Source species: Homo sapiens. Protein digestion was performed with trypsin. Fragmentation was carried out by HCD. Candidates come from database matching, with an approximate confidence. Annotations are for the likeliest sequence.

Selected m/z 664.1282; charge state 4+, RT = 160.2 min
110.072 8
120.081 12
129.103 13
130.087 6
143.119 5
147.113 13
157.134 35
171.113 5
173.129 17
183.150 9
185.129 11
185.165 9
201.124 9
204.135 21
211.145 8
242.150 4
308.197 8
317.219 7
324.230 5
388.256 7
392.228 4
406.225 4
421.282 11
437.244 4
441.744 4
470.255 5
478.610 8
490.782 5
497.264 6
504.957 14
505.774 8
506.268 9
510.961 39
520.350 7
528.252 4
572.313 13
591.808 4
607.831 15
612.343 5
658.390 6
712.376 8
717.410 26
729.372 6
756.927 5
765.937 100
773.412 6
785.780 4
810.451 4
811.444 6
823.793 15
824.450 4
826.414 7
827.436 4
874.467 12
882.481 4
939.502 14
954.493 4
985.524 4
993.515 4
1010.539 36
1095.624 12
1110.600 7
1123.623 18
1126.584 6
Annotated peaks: y1 147.113, y2 204.135, y3 317.219, y4 388.256, y7 658.390, y8 773.412, y9 874.467, y10++ 506.268, y11 1110.600, y12++ 612.343, y14++ 717.410, y14+++ 478.610, y15++ 765.937, y15+++ 510.961, y23+++ 785.780, y24+++ 823.793, b2 185.129, b6 712.376, b7 811.444, b7++ 406.225, b8 882.481, b8++ 441.744, b10 1010.539, b10++ 505.774, b11 1123.623, y1-H2O 129.103, y1-NH3 130.087, y15-H2O++ 756.927, b10-NH3 993.515, b10-NH3++ 497.264, a2 157.134, a11 1095.624, internal VA-CO 143.119, internal VA 171.113, internal LP-CO 183.150, internal LP 211.145, internal VAA 242.150, internal LPP 308.197, internal PIL 324.230, internal LPPI 421.282, internal PPILV 520.350, internal NQER 528.252, imm(H) 110.072
Candidate peptides:
* ALNQERVAAGLPPILVHTDAAQALGK	highly likely, 90%
* ALNQERVAGALPPILVHTDAAQALGK	less likely, 5%
Calculated monoisotopic mass: 2652.4711 Da
Share of listed intensity explained: 77%
Bond coverage: 18 of 25
Protein: Selenocysteine lyase (SCLY, Q96I15)
Protein positions: 215-240
Species: Homo sapiens
Neutral mass: 2652.484 Da
Order taken from the database: A1-L2, Q4-R6, A9-G10, P13-I14, A20-Q22